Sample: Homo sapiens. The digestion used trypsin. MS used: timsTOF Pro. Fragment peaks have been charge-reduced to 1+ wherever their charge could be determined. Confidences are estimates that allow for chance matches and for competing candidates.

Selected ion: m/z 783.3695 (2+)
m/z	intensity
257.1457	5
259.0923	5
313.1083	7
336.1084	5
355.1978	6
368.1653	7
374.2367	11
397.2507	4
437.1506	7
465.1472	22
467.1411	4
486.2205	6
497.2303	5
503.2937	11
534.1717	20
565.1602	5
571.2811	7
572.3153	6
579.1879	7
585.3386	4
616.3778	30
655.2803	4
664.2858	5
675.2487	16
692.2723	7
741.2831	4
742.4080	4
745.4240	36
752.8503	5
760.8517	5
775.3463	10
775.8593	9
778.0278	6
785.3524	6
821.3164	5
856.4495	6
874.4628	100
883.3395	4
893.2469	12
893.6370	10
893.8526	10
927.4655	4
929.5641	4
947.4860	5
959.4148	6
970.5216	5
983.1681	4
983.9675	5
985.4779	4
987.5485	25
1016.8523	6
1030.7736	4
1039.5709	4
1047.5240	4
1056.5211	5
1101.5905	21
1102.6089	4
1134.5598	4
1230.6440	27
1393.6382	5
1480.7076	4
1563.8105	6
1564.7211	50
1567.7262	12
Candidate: C[Cysteinyl]IENLEELQSLR
ID confidence: 0.85
Runners-up: none found
Modified residues: cysteinylation on C1
Molecular formula: C63H108N18O24S2
Precursor error: +1.2 ppm
Share of listed intensity explained: 51%
Bond coverage: 7 of 11
Protein's organism: Homo sapiens
Matched peaks:
257.1457	5	n/a
259.0923	5	EE internal
313.1083	7	n/a
336.1084	5	b2
355.1978	6	n/a
368.1653	7	n/a
374.2367	11	n/a
397.2507	4	n/a
437.1506	7	a3
465.1472	22	b3
467.1411	4	n/a
486.2205	6	ENLE internal
497.2303	5	n/a
503.2937	11	y4
534.1717	20	n/a
565.1602	5	n/a
571.2811	7	n/a
572.3153	6	n/a
579.1879	7	b4
585.3386	4	n/a
616.3778	30	y5
655.2803	4	n/a
664.2858	5	n/a
675.2487	16	b5-NH3
692.2723	7	b5
741.2831	4	n/a
742.4080	4	n/a
745.4240	36	y6
752.8503	5	n/a
760.8517	5	n/a
775.3463	10	n/a
775.8593	9	n/a
778.0278	6	n/a
785.3524	6	n/a
821.3164	5	b6
856.4495	6	y7-H2O
874.4628	100	y7
883.3395	4	n/a
893.2469	12	n/a
893.6370	10	n/a
893.8526	10	n/a
927.4655	4	n/a
929.5641	4	n/a
947.4860	5	n/a
959.4148	6	n/a
970.5216	5	y8-NH3
983.1681	4	n/a
983.9675	5	n/a
985.4779	4	n/a
987.5485	25	y8
1016.8523	6	n/a
1030.7736	4	n/a
1039.5709	4	n/a
1047.5240	4	n/a
1056.5211	5	n/a
1101.5905	21	y9
1102.6089	4	n/a
1134.5598	4	n/a
1230.6440	27	y10
1393.6382	5	n/a
1480.7076	4	n/a
1563.8105	6	n/a
1564.7211	50	n/a
1567.7262	12	n/a